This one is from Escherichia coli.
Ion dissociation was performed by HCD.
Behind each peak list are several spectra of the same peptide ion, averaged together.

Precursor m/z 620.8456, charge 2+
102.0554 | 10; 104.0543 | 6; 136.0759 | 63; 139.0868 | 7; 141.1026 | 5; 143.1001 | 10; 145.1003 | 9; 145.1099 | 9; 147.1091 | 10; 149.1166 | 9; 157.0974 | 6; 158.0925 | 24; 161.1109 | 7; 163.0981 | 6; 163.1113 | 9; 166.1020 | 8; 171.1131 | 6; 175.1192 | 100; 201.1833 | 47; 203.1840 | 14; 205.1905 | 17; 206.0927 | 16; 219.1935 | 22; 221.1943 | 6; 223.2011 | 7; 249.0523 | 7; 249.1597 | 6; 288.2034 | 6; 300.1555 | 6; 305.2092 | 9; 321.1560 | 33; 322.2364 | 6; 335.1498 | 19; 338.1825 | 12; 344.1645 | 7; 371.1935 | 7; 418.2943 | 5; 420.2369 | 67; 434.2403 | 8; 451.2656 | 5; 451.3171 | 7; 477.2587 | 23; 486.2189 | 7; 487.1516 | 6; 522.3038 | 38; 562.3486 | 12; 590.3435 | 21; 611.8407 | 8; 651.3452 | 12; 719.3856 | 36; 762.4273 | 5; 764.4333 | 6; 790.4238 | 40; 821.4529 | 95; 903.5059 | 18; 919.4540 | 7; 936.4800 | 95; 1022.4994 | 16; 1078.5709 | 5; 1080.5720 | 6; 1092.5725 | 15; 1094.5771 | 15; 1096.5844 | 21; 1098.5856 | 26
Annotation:
ion	m/z
y1	175.1192
y2	338.1825
y3	451.2656
y4	522.3038
y5	651.3452
y6	764.4333
y7	821.4529
b1	420.2369
b2	477.2587
b3	590.3435
b4	719.3856
b5	790.4238
b6	903.5059
y1-17	158.0925
y2-17	321.1560
y3-17	434.2403
a3	562.3486
a5	762.4273
precursor-18^2	611.8407
int GI	171.1131
int GIE	300.1555
int GIEA	371.1935
E immonium	102.0554
Y immonium	136.0759
intact tag	305.2092
Leading candidate: (+304.21)-DGIEALYR
Certainty: 99%
Competing matches: none found
Matched intensity: 56%
Backbone bonds with an ion: 7 of 7
Source protein: Bifunctional polymyxin resistance protein ArnA (arnA, P77398)
Organism: Escherichia coli
Stretches of unproven order: none